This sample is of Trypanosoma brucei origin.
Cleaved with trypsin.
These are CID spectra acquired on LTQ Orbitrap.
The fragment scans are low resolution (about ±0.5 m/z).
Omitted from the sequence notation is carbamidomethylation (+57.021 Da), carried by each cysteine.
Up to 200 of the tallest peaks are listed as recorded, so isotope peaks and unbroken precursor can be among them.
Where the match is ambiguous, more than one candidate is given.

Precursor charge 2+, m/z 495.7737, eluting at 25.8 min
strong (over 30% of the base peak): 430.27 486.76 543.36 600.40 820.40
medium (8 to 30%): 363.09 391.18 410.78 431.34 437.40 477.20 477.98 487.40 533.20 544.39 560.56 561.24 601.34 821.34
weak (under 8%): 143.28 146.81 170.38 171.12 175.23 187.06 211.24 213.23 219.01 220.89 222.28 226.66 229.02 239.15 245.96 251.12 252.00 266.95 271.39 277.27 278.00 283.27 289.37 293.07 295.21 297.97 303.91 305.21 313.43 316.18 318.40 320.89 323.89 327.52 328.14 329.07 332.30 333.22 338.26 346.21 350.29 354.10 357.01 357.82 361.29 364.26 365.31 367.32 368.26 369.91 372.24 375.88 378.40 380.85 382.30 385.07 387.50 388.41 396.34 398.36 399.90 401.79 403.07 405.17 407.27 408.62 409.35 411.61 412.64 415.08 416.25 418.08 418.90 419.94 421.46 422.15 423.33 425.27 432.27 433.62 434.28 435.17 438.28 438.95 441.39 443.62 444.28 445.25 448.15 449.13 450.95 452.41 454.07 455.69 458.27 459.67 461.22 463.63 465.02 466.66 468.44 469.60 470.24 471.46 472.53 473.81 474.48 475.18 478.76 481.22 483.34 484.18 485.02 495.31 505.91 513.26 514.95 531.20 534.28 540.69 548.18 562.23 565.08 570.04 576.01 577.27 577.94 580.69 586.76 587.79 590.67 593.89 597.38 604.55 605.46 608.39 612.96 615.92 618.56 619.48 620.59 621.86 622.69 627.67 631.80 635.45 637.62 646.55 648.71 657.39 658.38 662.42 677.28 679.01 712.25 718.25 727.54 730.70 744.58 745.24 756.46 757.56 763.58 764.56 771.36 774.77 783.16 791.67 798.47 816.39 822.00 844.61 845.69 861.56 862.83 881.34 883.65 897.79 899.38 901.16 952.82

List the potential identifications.
GIGYGIPSAR - secure

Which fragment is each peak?
171.12 -> b2, 363.09 -> a4, 382.30 -> y7^2+, 391.18 -> b4, 410.78 -> y8^2+, 430.27 -> y4, 431.34 -> y4 M+1, 448.15 -> b5, 449.13 -> b5 M+1, 486.76 -> p-18^2+, 543.36 -> y5, 544.39 -> y5 M+1, 561.24 -> b6, 562.23 -> b6 M+1, 600.40 -> y6, 601.34 -> y6 M+1, 763.58 -> y7, 764.56 -> y7 M+1, 820.40 -> y8, 821.34 -> y8 M+1

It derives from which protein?
2-oxoisovalerate dehydrogenase subunit alpha (Tb10.70.7550, Q38CH4), residues 265 to 274.

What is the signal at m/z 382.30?
The peak at m/z 382.30 comes from y7^2+, that is, the last 7 residues (YGIPSAR), charge 2+.

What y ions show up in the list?
y4, y5, y6, y7 and y8.

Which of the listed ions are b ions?
b2, b4, b5 and b6.